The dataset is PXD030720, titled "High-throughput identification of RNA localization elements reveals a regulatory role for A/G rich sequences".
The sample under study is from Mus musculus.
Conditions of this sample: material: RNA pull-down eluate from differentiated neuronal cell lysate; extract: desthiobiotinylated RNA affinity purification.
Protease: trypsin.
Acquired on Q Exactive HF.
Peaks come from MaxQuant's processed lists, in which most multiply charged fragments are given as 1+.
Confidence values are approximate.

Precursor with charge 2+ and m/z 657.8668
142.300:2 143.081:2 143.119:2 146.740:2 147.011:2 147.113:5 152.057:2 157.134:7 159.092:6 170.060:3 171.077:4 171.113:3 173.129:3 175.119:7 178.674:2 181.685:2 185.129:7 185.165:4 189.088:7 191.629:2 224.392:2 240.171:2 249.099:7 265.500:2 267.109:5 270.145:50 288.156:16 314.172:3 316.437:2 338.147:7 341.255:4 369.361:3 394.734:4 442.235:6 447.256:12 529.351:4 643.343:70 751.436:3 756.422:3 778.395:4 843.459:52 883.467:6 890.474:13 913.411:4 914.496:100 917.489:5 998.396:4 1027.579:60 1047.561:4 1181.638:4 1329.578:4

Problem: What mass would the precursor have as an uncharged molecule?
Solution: 1313.719 Da, from (m/z − 1.00728) × 2.

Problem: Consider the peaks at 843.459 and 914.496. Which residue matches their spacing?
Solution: Difference 71.037, in line with alanine (A) (residue mass 71.037).

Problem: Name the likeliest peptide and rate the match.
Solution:
  STVIASLPELER - very high, 99%

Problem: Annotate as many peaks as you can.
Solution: {"157.134": "IA-CO internal", "171.077": "b2-H2O", "175.119": "y1", "185.129": "IA internal", "189.088": "b2", "270.145": "b3-H2O", "288.156": "b3", "643.343": "y5", "751.436": "b8-H2O", "756.422": "y6", "843.459": "y7", "914.496": "y8", "1027.579": "y9"}

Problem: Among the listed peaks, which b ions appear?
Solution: b2 and b3.

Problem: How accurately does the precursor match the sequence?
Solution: From the calculated m/z, 657.8668, an error of 0.0 ppm follows.

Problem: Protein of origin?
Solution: Transmembrane protein 131 (Tmem131, O70472), residues 600 to 611.

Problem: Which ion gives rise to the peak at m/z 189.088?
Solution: m/z 189.088 is due to b2, that is, the first 2 residues (ST), charge 1+.